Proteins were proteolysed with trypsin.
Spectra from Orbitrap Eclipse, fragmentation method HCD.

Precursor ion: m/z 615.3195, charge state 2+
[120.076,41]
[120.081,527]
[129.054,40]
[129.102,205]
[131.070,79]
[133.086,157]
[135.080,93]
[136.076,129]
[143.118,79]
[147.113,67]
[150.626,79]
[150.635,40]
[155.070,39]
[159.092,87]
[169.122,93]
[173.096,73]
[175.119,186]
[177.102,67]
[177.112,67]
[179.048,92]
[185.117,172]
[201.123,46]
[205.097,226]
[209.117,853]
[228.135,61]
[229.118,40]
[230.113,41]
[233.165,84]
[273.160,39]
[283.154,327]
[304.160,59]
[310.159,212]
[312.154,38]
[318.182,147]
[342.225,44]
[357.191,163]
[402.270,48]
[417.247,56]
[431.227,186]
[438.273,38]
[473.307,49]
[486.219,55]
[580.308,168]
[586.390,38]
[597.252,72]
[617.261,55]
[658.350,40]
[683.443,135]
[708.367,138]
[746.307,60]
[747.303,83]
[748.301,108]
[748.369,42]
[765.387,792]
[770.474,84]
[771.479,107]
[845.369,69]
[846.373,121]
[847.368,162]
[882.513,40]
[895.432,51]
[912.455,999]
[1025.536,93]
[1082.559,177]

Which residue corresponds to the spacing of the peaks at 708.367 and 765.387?
The gap comes to 57.020. The residue that fits is glycine (G), residue mass 57.021.

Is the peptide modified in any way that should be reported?
No reportable modification.

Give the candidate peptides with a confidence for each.
FGIFGQYLER (prob. 99%)

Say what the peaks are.
120.081 is F immonium | 136.076 is Y immonium | 175.119 is y1 | 177.102 is a2 | 205.097 is b2 | 304.160 is y2 | 318.182 is b3 | 417.247 is y3 | 580.308 is y4 | 708.367 is y5 | 748.369 is y6-NH3 | 765.387 is y6 | 895.432 is y7-NH3 | 912.455 is y7 | 1025.536 is y8 | 1082.559 is y9

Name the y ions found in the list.
y1, y2, y3, y4, y5, y6, y7, y8 and y9.